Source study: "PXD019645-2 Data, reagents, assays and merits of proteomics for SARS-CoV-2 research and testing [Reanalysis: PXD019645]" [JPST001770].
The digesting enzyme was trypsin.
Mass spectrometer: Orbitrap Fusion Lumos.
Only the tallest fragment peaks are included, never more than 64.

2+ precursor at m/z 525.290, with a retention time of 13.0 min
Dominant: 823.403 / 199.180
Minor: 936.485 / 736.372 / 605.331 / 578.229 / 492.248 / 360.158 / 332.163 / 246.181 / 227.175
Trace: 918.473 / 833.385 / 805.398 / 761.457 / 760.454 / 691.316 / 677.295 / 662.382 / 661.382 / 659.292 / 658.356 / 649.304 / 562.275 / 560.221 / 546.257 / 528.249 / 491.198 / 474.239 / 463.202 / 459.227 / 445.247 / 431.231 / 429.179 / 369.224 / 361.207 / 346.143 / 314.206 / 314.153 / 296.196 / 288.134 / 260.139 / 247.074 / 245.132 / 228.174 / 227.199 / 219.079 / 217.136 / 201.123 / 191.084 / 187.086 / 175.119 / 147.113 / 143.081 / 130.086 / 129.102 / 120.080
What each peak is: 147.113 is y1; 246.181 is y2; 361.207 is y3; 492.248 is y4; 605.331 is y5; 736.372 is y6; 823.403 is y7; 936.485 is y8; 227.175 is b2; 314.206 is b3; 445.247 is b4; 129.102 is y1-H2O; 130.086 is y1-NH3; 474.239 is y4-H2O; 805.398 is y7-H2O; 918.473 is y8-H2O; 296.196 is b3-H2O; 199.180 is a2; 191.084 is SM-CO internal; 201.123 is LS internal; 217.136 is ML-CO internal; 219.079 is SM internal; 245.132 is ML internal; 247.074 is MD internal; 314.153 is LSM-H2O internal; 332.163 is LSM internal; 346.143 is MDV internal; 360.158 is LMD internal; 459.227 is LMDV internal; 463.202 is SMLM internal; 491.198 is MLMD internal
Best candidate: LLSMLMDVK
Probability correct: 0.99
Lower-ranked matches: n/a
Modified residues: none; Calculated mass: 1048.5661 Da; Matched intensity: 86%; Bonds covered: 8 of 8; Observed mass: 1048.565 Da; Order not fixed by the main ion series: none